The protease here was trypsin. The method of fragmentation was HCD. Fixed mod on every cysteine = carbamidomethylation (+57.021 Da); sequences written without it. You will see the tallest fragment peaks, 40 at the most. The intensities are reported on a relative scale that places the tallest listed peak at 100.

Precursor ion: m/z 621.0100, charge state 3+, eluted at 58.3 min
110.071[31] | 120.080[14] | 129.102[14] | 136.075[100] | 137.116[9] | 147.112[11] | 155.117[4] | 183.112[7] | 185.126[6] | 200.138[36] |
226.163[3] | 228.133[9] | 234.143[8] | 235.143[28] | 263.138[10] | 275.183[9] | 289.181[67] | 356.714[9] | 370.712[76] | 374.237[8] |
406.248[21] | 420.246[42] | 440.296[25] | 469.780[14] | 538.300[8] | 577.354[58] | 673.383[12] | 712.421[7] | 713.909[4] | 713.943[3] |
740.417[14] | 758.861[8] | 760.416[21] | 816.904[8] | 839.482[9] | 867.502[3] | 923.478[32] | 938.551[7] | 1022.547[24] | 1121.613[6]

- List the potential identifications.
  RLGLHYVVYSGLENIK (good)

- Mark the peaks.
  imm H 110.071
y1-H2O+ 129.102
imm Y 136.075
y1+ 147.112
NI-CO internal 200.138
NI internal 228.133
YV-CO internal 235.143
YV internal 263.138
b5++ 289.181
b6++ 370.712
y3+ 374.237
b7++ 420.246
b4+ 440.296
b8++ 469.780
b5+ 577.354
y6+ 673.383
a6+ 712.421
b6+ 740.417
y7+ 760.416
b7+ 839.482
y8+ 923.478
b8+ 938.551
y9+ 1022.547
y10+ 1121.613

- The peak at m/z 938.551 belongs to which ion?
  Identity of m/z 938.551: b8+ - the first 8 residues (RLGLHYVV), charge 1+.